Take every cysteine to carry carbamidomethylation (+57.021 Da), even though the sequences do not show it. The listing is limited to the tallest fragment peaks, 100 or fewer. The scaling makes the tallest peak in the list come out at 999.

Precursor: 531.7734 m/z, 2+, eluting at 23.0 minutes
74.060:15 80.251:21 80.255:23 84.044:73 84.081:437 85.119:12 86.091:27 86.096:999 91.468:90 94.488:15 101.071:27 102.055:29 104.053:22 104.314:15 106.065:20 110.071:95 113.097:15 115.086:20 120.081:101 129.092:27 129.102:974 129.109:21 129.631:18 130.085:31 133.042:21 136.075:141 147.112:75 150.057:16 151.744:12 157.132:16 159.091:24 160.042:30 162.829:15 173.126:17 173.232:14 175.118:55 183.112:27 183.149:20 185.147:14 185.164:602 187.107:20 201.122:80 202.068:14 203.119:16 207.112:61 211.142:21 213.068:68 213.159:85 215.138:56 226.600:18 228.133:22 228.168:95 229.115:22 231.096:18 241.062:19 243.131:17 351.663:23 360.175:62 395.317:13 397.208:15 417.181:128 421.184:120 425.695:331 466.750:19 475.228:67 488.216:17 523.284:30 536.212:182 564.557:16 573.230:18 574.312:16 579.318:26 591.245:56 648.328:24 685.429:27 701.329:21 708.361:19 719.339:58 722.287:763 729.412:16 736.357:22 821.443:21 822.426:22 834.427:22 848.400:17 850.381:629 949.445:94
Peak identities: 150.057 -> y1, 421.184 -> y3, 536.212 -> y4, 722.287 -> y5, 850.381 -> y6, 425.695 -> y6^2+, 949.445 -> y7, 475.228 -> y7^2+, 213.159 -> b2, 417.181 -> y6-17^2+, 185.164 -> a2, 228.168 -> int VK, 84.081 -> immonium K-17, 86.096 -> immonium L/I, 104.053 -> immonium M, 159.091 -> immonium W
Shortlist:
  IVKWDRDM, probability 99%
Theoretical neutral mass: 1061.5328 Da | Share of listed intensity explained: 59% | Backbone bonds with an ion: 6 of 7 | Source protein: Beta-2-microglobulin (B2M, P61769) | Precursor neutral mass: 1061.532 Da

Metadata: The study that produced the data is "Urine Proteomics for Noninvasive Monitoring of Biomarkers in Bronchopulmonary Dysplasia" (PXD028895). Source organism: Homo sapiens. The sample: material: urine; time: within 72 hours of birth; extract: MStern Blotting tryptic digest. The proteins underwent trypsin digestion. Instrument: Q Exactive (fragmentation by HCD).